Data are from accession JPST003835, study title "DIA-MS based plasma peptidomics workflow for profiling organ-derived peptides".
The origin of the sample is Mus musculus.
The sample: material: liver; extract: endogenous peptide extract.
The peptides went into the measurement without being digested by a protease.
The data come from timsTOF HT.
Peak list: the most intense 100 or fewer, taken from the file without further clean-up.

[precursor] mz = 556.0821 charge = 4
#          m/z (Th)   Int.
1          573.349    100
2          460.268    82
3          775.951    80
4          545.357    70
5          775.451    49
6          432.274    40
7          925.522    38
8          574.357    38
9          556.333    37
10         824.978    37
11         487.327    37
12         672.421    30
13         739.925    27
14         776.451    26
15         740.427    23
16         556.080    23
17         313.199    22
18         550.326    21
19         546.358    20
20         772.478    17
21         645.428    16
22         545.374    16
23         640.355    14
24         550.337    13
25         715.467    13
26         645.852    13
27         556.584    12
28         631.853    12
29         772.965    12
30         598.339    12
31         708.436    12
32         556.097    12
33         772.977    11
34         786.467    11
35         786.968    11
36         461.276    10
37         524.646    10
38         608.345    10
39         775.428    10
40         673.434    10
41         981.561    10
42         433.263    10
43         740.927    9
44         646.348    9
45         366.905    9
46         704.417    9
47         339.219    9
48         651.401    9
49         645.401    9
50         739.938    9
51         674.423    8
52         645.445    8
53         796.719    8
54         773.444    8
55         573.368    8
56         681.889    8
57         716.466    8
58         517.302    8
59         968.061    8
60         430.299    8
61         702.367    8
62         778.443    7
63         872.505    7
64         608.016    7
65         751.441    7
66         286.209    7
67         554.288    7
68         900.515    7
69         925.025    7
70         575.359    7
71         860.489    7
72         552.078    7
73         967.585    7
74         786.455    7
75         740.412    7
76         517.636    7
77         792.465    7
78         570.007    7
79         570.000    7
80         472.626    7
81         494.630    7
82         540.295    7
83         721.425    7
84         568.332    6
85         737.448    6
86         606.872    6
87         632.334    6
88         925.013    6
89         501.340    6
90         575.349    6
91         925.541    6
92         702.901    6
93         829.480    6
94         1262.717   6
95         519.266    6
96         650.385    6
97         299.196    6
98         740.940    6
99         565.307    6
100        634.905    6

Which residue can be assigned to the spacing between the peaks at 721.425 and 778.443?
With a residue mass of 57.021, glycine (G) matches the gap of 57.018.

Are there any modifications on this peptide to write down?
No modification to report.

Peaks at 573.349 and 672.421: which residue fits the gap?
A difference of 99.072 is observed; it matches valine (V), residue mass 99.068.

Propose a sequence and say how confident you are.
1) RGVFIVAAKRTPFGAYGGLLK	99%

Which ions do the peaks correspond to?
m/z 430.299: y(4)
m/z 487.327: y(5)
m/z 650.385: y(6)
m/z 721.425: y(7)
m/z 778.443: y(8)
m/z 925.522: y(9)
m/z 640.355: y(12)^2+
m/z 704.417: y(13)^2+
m/z 739.925: y(14)^2+
m/z 775.451: y(15)^2+
m/z 517.302: y(15)^3+
m/z 824.978: y(16)^2+
m/z 550.326: y(16)^3+
m/z 313.199: b(3)
m/z 460.268: b(4)
m/z 573.349: b(5)
m/z 672.421: b(6)
m/z 366.905: b(10)^3+
m/z 786.467: b(15)^2+
m/z 524.646: b(15)^3+
m/z 925.013: b(18)^2+
m/z 981.561: b(19)^2+
m/z 1262.717: y(12)-NH3
m/z 631.853: y(12)-NH3^2+
m/z 872.505: y(17)-H2O^2+
m/z 432.274: a(4)
m/z 545.357: a(5)
m/z 556.080: p^4+
m/z 461.276: b(4) 13C
m/z 517.636: y(15)^3+ 13C
m/z 546.358: a(5) 13C
m/z 556.333: p^4+ 13C
m/z 556.584: p^4+ 13C2
m/z 574.357: b(5) 13C
m/z 575.359: b(5) 13C2
m/z 740.427: y(14)^2+ 13C
m/z 740.927: y(14)^2+ 13C2
m/z 775.951: y(15)^2+ 13C
m/z 776.451: y(15)^2+ 13C2
m/z 786.968: b(15)^2+ 13C

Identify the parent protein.
3-ketoacyl-CoA thiolase, mitochondrial (Acaa2, Q8BWT1), residues 5 to 25.

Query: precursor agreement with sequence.
The deviation from the calculated m/z of 556.0797 is +4.4 ppm.